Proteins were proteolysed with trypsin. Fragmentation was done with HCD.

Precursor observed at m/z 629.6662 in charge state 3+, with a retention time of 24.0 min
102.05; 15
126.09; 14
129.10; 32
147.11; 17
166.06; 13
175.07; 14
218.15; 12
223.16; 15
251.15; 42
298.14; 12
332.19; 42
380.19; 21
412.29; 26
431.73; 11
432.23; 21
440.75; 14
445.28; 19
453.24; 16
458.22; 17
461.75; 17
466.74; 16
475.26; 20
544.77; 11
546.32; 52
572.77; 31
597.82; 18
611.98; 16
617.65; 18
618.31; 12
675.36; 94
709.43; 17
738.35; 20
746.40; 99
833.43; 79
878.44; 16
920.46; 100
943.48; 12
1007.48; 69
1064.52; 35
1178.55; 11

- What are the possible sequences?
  {"[Acetyl]-KKLPAENGSSSAETLNAK": 0.98}

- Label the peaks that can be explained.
  y9 = 920.46, y7 = 746.40, y6 = 675.36, y8 = 833.43, y10 = 1007.48, y5 = 546.32, y3 = 332.19, y11 = 1064.52, y1-H2O = 129.10, b3 = 412.29, b8-NH3(2+) = 432.23, y15(2+) = 738.35, b9-H2O(2+) = 475.26, y4 = 445.28, b12-H2O(2+) = 597.82, y1 = 147.11, b6 = 709.43, internal ETLN = 458.22, E immonium = 102.05, internal SS = 175.07, b8(2+) = 440.75, internal PAE = 298.14, y2 = 218.15, y12 = 1178.55

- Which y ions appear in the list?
  y1, y2, y3, y4, y5, y6, y7, y8, y9, y10, y11, y12 and y15.

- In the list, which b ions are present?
  b3, b6 and b8.

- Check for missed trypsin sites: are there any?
  The sequence shows 2: after K1 and K2.

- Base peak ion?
  That peak, m/z 920.46, is y9: the last 9 residues (SSAETLNAK), charge 1+.